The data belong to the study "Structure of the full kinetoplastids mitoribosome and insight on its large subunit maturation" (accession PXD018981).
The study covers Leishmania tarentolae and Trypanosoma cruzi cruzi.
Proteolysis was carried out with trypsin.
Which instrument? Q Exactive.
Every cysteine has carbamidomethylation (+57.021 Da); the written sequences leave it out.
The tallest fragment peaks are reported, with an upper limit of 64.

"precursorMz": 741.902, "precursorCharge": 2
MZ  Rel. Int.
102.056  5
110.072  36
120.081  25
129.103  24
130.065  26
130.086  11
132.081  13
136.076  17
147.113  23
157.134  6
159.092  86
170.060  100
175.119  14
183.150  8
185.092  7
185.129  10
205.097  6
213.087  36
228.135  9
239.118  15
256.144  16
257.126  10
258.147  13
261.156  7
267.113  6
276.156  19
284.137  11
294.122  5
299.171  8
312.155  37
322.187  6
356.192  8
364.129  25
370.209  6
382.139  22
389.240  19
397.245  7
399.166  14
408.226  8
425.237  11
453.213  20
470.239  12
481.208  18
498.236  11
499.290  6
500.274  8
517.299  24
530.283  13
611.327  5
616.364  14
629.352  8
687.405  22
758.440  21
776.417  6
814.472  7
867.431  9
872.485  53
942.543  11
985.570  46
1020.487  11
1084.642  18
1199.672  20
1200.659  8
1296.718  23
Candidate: WPDVINAAVQIEK, almost certain, 99%
Calculated monoisotopic mass: 1481.7878 Da; Intensity explained: 59%; Backbone bonds with an ion: 12 of 12; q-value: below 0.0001; Species: Leishmania tarentolae; Order not shown by the fragments: none
Interpreted peaks:
- y_1, 147.113
- y_2, 276.156
- y_3, 389.240
- y_4, 517.299
- y_5, 616.364
- y_6, 687.405
- y_7, 758.440
- y_8, 872.485
- y_9, 985.570
- y_10, 1084.642
- y_11, 1199.672
- y_12, 1296.718
- b_2, 284.137
- b_3, 399.166
- b_4, 498.236
- b_5, 611.327
- b_8, 867.431
- y_1-H2O, 129.103
- y_1-NH3, 130.086
- y_2-H2O, 258.147
- y_4-H2O, 499.290
- y_4-NH3, 500.274
- a_2, 256.144
- a_4, 470.239
- int. PD-CO, 185.092
- int. PD, 213.087
- int. IN, 228.135
- int. NAA, 257.126
- int. INA, 299.171
- int. PDV, 312.155
- int. NAAV, 356.192
- int. INAA, 370.209
- int. PDVI, 425.237
- imm E, 102.056
- imm W, 159.092